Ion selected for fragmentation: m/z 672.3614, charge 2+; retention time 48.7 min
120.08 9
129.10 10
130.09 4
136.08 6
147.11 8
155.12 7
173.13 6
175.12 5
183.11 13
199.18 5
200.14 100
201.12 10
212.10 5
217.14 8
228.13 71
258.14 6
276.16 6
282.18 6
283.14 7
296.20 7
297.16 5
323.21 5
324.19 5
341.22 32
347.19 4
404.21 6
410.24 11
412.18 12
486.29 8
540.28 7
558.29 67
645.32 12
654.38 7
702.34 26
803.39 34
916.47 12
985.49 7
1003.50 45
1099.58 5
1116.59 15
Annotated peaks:
y1-H2O	129.10
y1-NH3	130.09
y1	147.11
int(IS-CO)	173.13
int(IS-H2O)	183.11
a2	200.14
int(IS)	201.12
int(PGG)	212.10
b2	228.13
y2-H2O	258.14
y2	276.16
int(PGGA)	283.14
b3-H2O	323.21
b3-NH3	324.19
b3	341.22
y3	347.19
y4	404.21
b4-H2O	410.24
int(PGGAE)	412.18
y6-H2O	540.28
y6	558.29
y7	645.32
y8	702.34
y9	803.39
y10	916.47
y11-H2O	985.49
y11	1003.50
y12	1116.59
ID: NLISLTGSPGGAEK - 0.99
PTMs: none | Matched intensity: 88% | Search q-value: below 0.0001 | Precursor neutral mass: 1342.708 Da

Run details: The sample was sourced from Drosophila melanogaster. Digestion was done with trypsin. Recorded with HCD fragmentation (instrument: Q Exactive).